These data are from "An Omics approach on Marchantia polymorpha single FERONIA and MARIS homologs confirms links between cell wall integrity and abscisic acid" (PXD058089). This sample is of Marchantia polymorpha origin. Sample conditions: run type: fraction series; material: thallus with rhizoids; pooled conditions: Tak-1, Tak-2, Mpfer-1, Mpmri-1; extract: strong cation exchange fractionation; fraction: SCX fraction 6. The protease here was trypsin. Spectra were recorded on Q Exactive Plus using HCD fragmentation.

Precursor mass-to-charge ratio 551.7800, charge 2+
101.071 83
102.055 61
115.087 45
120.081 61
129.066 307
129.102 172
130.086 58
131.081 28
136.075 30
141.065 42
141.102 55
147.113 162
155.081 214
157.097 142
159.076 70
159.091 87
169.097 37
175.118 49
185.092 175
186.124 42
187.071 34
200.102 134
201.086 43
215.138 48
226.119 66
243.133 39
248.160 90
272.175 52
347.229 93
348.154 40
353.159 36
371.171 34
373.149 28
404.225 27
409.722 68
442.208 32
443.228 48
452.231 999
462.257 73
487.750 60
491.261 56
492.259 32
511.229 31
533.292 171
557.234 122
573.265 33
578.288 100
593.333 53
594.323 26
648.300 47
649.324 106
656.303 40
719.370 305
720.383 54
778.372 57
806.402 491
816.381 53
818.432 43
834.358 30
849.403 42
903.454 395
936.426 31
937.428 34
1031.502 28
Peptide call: AGAPSWADVTK 99%
Mods: none | Chemical formula: C49H75N13O16 | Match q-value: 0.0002 | Observed mass: 1101.545 Da | Order not fixed by the main ion series: A1-G2
Fragment assignments: y8(2+) (452.231) | y7 (806.402) | y8 (903.454) | b2 (129.066) | y6 (719.370) | internal PS (185.092) | y1-H2O (129.102) | y5 (533.292) | y1 (147.113) | internal PS-CO (157.097) | b3 (200.102) | internal PSWAD (557.234) | y3 (347.229) | y2 (248.160) | Imm-W (159.091) | a2 (101.071) | y4 (462.257) | internal AD-CO (159.076) | internal GAP (226.119) | y9(2+) (487.750) | y1-NH3 (130.086) | internal AP-CO (141.102) | y8-H2O(2+) (443.228) | internal PSWADV (656.303) | internal AP (169.097) | internal PSW-H2O (353.159) | internal PSW (371.171) | internal AD (187.071) | internal APSW (442.208) | internal WAD (373.149)
Likely also present: WISDNVSAEASSQTR/3 at m/z 550.93, with y1 (175.118) | y3 (404.225) | y5 (578.288) | y6 (649.324) | y7 (778.372) | y8 (849.403)